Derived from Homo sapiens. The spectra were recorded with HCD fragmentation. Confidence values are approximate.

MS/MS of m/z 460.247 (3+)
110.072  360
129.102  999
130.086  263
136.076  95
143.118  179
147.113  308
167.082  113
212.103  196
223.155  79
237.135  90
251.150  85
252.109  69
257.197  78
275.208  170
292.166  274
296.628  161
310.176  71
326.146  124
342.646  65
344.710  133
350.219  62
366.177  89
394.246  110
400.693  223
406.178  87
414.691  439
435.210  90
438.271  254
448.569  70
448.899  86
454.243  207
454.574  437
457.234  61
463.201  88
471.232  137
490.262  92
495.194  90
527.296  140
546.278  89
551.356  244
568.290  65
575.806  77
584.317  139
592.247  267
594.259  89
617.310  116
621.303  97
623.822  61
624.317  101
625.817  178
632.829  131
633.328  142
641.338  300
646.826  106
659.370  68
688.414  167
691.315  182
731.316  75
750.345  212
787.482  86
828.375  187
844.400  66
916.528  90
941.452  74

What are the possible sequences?
PNNHEVHIYKK
Posterior probability: 0.99

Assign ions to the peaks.
129.102 is y1-H2O, 414.691 is b7(2+), 454.574 is precursor-NH3(3+), 110.072 is immonium H, 147.113 is y1, 641.338 is y10(2+), 292.166 is int(YK), 592.247 is b5, 130.086 is y1-NH3, 438.271 is y3, 551.356 is y4, 454.243 is precursor-H2O(3+), 212.103 is b2, 828.375 is b7, 691.315 is b6, 275.208 is y2, 688.414 is y5, 296.628 is b5(2+), 633.328 is y10-NH3(2+) isotope, 527.296 is y8(2+), 584.317 is y9(2+), 471.232 is b8(2+), 344.710 is y5(2+), 632.829 is y10-NH3(2+), 326.146 is b3, 394.246 is y6(2+), 136.076 is immonium Y, 237.135 is int(VH), 435.210 is a4, 916.528 is y7, 495.194 is int(NNHE), 366.177 is int(HEV), 463.201 is b4, 406.178 is b7-NH3(2+), 787.482 is y6, 251.150 is int(HI), 223.155 is int(HI-CO), 257.197 is y2-H2O, 575.806 is y9-NH3(2+), 941.452 is b8, 252.109 is int(NH), 350.219 is int(VHI)

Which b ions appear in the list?
b2, b3, b4, b5, b6, b7 and b8.

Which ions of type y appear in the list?
y1, y2, y3, y4, y5, y6, y7, y8, y9 and y10.

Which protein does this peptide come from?
Actin-related protein 2/3 complex subunit 1A (ARPC1A, Q92747), residues 27 to 37.

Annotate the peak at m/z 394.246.
m/z 394.246: y6(2+), the last 6 residues (VHIYKK), charge 2+.